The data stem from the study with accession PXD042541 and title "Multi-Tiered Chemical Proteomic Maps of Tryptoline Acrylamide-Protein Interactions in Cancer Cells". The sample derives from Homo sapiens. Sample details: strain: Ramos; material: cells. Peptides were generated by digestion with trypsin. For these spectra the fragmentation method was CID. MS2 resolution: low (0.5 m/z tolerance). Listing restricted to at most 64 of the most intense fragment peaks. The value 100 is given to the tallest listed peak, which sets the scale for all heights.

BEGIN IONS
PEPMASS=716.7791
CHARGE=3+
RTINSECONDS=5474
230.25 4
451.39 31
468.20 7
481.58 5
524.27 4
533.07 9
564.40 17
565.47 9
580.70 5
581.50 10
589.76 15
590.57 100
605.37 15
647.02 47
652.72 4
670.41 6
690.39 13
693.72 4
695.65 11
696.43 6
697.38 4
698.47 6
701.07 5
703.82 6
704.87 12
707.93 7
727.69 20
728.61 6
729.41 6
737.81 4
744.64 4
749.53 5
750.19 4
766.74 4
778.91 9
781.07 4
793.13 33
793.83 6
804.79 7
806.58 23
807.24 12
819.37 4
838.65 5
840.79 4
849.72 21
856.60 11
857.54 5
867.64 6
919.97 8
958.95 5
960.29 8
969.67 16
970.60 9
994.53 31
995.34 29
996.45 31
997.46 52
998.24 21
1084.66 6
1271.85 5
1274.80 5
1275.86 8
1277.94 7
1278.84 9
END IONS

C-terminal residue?
Lysine [K].

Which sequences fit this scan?
(tmtpro)-K(tmtpro)VVEDIEYLK(tmtpro)
Certainty: near certain, 99%

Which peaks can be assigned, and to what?
b5++	590.57
b6++	647.02
b8++	793.13
y1	451.39
b9++	849.72
y3	727.69
y2	564.40
y5	969.67
y4	856.60
b5-H2O++	581.50
b4++	533.07
y5 M+1	970.60
b6-NH3	1275.86
y3 M+1	728.61
y6	1084.66
y4 M+1	857.54
y4-H2O	838.65

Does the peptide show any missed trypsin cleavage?
n = 1; after K1.